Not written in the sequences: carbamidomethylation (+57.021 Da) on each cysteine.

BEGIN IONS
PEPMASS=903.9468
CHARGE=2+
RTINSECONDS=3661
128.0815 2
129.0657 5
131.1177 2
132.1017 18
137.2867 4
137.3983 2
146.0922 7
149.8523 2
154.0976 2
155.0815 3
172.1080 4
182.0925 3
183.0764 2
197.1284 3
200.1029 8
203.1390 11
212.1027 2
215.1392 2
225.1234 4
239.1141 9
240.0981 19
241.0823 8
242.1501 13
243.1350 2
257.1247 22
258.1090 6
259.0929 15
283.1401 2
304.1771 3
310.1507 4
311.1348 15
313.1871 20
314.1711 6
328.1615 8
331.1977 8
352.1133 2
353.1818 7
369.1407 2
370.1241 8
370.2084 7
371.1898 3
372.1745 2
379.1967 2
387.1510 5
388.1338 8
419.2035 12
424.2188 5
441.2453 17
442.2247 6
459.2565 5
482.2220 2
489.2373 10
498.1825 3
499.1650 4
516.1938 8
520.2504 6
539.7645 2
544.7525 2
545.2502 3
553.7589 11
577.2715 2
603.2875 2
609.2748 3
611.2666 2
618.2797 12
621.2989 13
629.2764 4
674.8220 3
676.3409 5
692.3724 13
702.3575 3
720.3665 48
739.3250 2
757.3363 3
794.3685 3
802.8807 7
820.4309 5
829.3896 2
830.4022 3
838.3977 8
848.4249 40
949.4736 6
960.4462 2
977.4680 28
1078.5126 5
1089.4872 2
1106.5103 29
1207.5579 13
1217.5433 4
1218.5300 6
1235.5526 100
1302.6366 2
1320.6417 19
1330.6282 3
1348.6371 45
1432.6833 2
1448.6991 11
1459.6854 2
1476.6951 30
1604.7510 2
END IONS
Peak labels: {"y1 +L": 132.1017, "y2 +A": 203.1390, "y3 +Q": 331.1977, "y4 +Q": 459.2565, "b2 +RF": 304.1771, "b3 +D": 419.2035, "b4 +T": 520.2504, "b5 +T": 621.2989, "b6 +V": 720.3665, "b7 +Q": 848.4249, "b8 +E": 977.4680, "b8 2+": 489.2373, "b9 +E": 1106.5103, "b9 2+": 553.7589, "b10 +E": 1235.5526, "b10 2+": 618.2797, "b11 +I": 1348.6371, "b11 2+": 674.8220, "b12 +Q": 1476.6951, "b13 +Q": 1604.7510, "b13 2+": 802.8807, "b14 2+ +A": 838.3977, "y3-H2O": 313.1871, "y3-NH3": 314.1711, "y4-H2O": 441.2453, "y4-NH3": 442.2247, "b5-H2O": 603.2875, "b6-H2O": 702.3575, "b8-NH3": 960.4462, "b9-NH3": 1089.4872, "b9-H2O 2+": 544.7525, "b9-NH3 2+": 545.2502, "b10-H2O": 1217.5433, "b10-NH3": 1218.5300, "b10-H2O 2+": 609.2748, "b11-H2O": 1330.6282, "b13-NH3 2+": 794.3685, "b14-H2O 2+": 829.3896, "a6": 692.3724, "a7": 820.4309, "a8": 949.4736, "a9": 1078.5126, "a10": 1207.5579, "a11": 1320.6417, "a12": 1448.6991, "internal QA-CO": 172.1080, "internal QA": 200.1029, "internal EI-CO": 215.1392, "internal EI-H2O": 225.1234, "internal QE-H2O": 240.0981, "internal EE-H2O": 241.0823, "internal IQ": 242.1501, "internal EI": 243.1350, "internal QQ": 257.1247, "internal QE": 258.1090, "internal EE": 259.0929, "internal QQA": 328.1615, "internal EIQ-H2O": 353.1818, "internal QEE-H2O": 369.1407, "internal EEE-H2O": 370.1241, "internal IQQ": 370.2084, "internal EIQ": 371.1898, "internal EEI": 372.1745, "internal QEE": 387.1510, "internal EEE": 388.1338, "internal QEEE": 516.1938}
Assignment: RFDTTVQEEEIQQAL
Probability correct: 99%
PTMs: none
Monoisotopic mass: 1805.8796 Da
Mass error: -0.3 ppm
Observed mass: 1805.879 Da
Peptide ends: one end was not made by the enzyme
Order taken from the database: R1-F2

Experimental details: The digest was prepared with trypsin. Instrument and fragmentation method: Orbitrap Exploris 480, HCD.